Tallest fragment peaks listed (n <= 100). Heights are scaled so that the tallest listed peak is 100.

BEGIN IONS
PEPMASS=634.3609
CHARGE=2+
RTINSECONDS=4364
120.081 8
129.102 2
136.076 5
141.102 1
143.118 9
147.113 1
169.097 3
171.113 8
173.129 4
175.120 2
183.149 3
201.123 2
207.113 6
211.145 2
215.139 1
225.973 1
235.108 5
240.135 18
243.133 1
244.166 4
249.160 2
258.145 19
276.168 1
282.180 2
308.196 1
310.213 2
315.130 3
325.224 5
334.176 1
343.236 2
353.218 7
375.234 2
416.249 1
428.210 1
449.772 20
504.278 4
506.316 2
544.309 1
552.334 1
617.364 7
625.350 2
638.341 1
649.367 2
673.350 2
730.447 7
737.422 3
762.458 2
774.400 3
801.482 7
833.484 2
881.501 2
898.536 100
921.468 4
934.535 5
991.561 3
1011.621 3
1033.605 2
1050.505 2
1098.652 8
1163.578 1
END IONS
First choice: SFVTALANLGFK - 0.90
Modifications: none
Monoisotopic mass: 1266.6972 Da
Mass error: +7.9 ppm
Share of listed intensity explained: 11%
Bond coverage: 6 of 11
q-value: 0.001
Precursor neutral mass: 1266.707 Da
Residues whose order the peaks leave open: S1-F2, A7-F11
Fragment matches: 120.081 is imm F, 129.102 is y1-H2O, 147.113 is y1, 207.113 is a2, 235.108 is b2, 334.176 is b3, 625.350 is parent-H2O++, 649.367 is y6, 762.458 is y7, 833.484 is y8, 934.535 is y9, 1033.605 is y10
Looks chimeric with: GLSLPALLEVTR (2+), giving 171.113 is b2, 175.120 is y1, 258.145 is b3, 276.168 is y2, 375.234 is y3, 504.278 is y4, 617.364 is y5, 730.447 is y6, 801.482 is y7, 898.536 is y8, 1011.621 is y9, 1098.652 is y10

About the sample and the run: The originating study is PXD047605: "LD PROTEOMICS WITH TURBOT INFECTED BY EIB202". Source species: Scophthalmus maximus. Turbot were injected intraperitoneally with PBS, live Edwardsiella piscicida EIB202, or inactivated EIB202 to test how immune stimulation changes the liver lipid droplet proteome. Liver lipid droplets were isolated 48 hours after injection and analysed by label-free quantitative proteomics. Recorded for this sample: material: liver lipid droplets; time: 48 hours post-injection; treatment: PBS injection (control). Digestion: trypsin. Instrument: Q Exactive HF, HCD.